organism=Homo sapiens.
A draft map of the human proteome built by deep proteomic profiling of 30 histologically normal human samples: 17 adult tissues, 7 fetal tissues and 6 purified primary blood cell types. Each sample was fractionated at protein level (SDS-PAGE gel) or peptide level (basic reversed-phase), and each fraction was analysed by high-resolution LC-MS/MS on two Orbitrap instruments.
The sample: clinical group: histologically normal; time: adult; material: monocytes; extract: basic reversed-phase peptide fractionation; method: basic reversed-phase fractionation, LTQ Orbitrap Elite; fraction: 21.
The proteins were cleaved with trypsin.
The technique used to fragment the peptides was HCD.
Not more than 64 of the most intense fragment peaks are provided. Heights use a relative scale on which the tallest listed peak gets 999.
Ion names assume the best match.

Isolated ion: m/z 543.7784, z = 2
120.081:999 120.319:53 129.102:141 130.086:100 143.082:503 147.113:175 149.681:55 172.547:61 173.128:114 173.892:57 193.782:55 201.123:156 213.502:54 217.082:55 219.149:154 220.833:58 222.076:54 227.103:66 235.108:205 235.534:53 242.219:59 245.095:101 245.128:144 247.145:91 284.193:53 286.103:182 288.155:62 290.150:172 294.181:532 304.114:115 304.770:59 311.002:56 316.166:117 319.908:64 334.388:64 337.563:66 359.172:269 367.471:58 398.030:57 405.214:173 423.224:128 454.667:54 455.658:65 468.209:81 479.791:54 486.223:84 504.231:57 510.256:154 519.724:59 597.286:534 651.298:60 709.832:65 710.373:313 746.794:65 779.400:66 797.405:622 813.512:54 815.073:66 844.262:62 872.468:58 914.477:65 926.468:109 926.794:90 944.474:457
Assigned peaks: imm F = 120.081, y1-H2O = 129.102, y1-NH3 = 130.086, b1 = 143.082, y1 = 147.113, internal SL-CO = 173.128, internal SL = 201.123, internal SE = 217.082, internal FS = 235.108, internal SSE-H2O = 286.103, internal SLS = 288.155, b2 = 290.150, y2 = 294.181, internal SSE = 304.114, b3-H2O = 359.172, y3-H2O = 405.214, y3 = 423.224, y4 = 510.256, y5 = 597.286, y6 = 710.373, y7-H2O = 779.400, y7 = 797.405, y8-H2O = 926.468, y8 = 944.474
Proposed peptide: [+43.0058]-VFSLSSEFK (prob. 0.99)
PTMs: carbamylation on the N-terminus
Calculated monoisotopic mass: 1085.5393 Da
Bond coverage: 8 of 8
From protein: U5 small nuclear ribonucleoprotein 200 kDa helicase (SNRNP200, O75643)
Measured neutral mass: 1085.542 Da